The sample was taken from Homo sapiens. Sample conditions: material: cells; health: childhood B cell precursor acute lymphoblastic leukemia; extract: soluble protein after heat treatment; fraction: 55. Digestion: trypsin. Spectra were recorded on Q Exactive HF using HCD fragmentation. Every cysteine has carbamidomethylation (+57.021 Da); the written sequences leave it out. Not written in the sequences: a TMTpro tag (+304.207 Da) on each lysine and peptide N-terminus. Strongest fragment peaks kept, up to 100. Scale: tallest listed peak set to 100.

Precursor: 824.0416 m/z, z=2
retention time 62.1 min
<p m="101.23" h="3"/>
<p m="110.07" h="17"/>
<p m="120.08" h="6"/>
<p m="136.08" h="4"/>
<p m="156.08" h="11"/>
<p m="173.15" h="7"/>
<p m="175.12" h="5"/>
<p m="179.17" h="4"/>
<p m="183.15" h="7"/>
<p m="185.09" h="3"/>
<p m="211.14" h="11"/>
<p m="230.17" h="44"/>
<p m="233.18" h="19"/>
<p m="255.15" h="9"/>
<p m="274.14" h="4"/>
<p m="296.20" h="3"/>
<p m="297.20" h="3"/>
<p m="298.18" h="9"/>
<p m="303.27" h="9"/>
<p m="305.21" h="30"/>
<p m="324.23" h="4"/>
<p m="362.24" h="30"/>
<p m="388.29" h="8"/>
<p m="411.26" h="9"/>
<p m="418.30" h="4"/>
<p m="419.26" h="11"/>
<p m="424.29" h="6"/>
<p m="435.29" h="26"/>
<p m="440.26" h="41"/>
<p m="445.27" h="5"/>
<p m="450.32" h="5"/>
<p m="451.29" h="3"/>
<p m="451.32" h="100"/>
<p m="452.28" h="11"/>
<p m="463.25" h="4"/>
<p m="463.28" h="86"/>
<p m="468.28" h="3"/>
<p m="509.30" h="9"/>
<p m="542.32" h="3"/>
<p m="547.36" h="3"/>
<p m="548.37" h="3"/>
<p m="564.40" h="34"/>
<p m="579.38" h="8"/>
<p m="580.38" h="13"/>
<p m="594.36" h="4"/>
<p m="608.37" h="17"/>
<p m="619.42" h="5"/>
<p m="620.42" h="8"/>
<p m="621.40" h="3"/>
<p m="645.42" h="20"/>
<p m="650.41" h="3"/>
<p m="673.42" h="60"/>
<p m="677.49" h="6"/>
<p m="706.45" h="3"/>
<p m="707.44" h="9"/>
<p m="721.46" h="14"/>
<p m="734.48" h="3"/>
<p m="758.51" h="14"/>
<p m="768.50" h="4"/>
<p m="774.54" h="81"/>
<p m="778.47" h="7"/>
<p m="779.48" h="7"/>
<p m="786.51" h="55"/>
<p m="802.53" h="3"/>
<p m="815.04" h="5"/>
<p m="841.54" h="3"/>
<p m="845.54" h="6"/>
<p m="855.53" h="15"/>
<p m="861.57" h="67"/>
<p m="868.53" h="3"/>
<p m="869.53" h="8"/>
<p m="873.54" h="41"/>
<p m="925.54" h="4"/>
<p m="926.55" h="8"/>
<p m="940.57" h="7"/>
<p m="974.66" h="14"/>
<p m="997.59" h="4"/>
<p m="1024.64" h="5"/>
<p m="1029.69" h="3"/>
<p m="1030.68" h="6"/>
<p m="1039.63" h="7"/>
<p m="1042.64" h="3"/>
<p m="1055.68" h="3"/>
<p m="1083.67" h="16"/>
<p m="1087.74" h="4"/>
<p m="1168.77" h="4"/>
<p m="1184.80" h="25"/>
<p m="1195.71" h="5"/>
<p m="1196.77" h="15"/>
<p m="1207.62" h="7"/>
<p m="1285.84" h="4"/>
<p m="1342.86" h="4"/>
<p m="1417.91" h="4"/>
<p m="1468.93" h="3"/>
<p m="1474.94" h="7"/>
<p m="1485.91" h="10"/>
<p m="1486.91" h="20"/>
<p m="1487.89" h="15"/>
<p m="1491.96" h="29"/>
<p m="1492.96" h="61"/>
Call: GTPLISPLIK, 0.99
PTMs: only the fixed ones
Mass error: +3.6 ppm
Intensity explained: 58%
Bond coverage: 9 of 9
Observed mass: 1646.069 Da
Order not shown by the fragments: none
Annotated peaks: 451.32 y1, 463.28 b2, 774.54 y4, 861.57 y5, 673.42 b4, 786.51 b5, 873.54 b6, 564.40 y2, 305.21 cleaved tag, 362.24 b1, 435.29 a2, 1184.80 y8, 645.42 a4, 1083.67 b8, 855.53 b6-H2O, 1196.77 b9, 974.66 y6, 758.51 a5, 211.14 internal PL, 411.26 internal PLIS, 298.18 internal ISP, 183.15 internal PL-CO, 677.49 y3, 845.54 a6, 815.04 precursor-H2O 2+, 445.27 b2-H2O, 1087.74 y7, 1285.84 y9, 1168.77 a9, 324.23 internal PLI, 768.50 b5-H2O, 1055.68 a8, 542.32 b3-H2O, 185.09 internal SP, 621.40 internal PLISPL